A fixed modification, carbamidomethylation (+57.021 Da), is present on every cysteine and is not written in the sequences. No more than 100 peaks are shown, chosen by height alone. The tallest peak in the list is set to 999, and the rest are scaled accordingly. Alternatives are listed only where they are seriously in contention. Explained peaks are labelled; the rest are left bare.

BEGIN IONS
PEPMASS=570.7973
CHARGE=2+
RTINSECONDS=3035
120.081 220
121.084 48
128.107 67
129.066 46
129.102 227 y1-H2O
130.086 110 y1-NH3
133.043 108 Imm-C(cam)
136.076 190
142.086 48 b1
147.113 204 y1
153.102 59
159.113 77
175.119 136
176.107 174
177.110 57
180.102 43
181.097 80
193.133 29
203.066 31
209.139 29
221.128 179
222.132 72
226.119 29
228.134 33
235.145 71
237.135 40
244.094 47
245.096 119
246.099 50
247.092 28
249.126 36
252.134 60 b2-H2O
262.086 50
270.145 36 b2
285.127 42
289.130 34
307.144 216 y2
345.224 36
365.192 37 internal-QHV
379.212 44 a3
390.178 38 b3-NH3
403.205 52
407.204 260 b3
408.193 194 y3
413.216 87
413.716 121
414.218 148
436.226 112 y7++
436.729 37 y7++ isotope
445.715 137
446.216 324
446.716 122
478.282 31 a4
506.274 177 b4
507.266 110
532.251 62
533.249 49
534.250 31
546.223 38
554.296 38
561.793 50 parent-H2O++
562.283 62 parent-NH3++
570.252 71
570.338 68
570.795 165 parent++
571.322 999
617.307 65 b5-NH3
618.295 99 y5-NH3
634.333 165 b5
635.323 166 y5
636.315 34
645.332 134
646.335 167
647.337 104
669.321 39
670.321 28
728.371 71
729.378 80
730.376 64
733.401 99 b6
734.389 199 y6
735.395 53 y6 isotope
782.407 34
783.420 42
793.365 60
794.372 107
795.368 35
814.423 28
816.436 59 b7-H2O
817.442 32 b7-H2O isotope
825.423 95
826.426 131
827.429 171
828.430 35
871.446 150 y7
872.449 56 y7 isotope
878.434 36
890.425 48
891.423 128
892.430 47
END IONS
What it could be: {"[+27.9949]-IQHVQVTCK": "90%"}
Modified residues: formylation on the N-terminus | Molecular formula: C48H81N15O15S | Theoretical neutral mass: 1139.5757 Da | Precursor mass error: +3.8 ppm | Bonds covered: 8 of 8 | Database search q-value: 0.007 | Order not shown by the fragments: none

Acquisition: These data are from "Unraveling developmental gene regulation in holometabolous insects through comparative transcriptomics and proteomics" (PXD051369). Material from Bombyx mori was analysed. Experimental condition: material: whole animal; time: egg, freshly laid (white); stage: egg. Protease: trypsin. Spectra from Orbitrap Exploris 480, fragmentation method HCD.